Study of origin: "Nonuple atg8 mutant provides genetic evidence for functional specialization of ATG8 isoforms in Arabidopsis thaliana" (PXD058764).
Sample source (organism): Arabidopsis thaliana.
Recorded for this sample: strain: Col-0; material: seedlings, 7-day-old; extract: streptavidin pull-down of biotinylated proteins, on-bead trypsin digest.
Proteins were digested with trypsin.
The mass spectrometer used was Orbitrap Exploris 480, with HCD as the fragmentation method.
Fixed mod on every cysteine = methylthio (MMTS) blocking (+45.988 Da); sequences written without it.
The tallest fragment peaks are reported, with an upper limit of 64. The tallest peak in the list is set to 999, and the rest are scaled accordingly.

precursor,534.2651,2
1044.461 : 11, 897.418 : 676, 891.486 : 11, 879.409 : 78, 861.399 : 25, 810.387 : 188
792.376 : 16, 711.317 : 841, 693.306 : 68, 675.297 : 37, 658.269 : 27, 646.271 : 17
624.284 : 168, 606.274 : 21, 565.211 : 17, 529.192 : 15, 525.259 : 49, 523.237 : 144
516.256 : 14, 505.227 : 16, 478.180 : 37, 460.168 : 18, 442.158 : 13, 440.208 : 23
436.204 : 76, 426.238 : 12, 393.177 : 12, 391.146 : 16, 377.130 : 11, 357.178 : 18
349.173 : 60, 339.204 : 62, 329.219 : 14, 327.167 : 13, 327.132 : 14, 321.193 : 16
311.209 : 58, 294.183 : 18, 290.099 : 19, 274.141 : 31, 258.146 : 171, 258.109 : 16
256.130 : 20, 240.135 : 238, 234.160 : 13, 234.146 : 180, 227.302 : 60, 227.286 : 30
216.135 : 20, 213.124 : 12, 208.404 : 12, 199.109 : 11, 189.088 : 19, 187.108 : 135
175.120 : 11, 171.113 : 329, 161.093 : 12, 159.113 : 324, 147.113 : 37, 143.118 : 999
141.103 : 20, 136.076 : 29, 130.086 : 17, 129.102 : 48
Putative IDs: {"GISVSTSSDSK": "confident, 99%"}
Mods: none; Bond coverage: 9 of 10; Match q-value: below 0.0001; Observed mass: 1066.516 Da; Order not shown by the fragments: G1-I2
Fragment ions: 129.10: y1-H2O, 130.09: y1-NH3, 143.12: a2, 147.11: y1, 159.11: int SV-CO, 161.09: int ST-CO, 171.11: b2, 187.11: int SV, 189.09: int ST, 216.14: y2-H2O, 234.15: y2, 240.14: b3-H2O, 256.13: int SVS-H2O, 258.15: b3, 274.14: int SVS, 290.10: int SSD, 339.20: b4-H2O, 349.17: y3, 377.13: int SSDS, 391.15: int TSSD, 426.24: b5-H2O, 436.20: y4, 440.21: y9-H2O^2, 505.23: y5-H2O, 523.24: y5, 525.26: precursor-H2O^2, 606.27: y6-H2O, 624.28: y6, 693.31: y7-H2O, 711.32: y7, 792.38: y8-H2O, 810.39: y8, 879.41: y9-H2O, 897.42: y9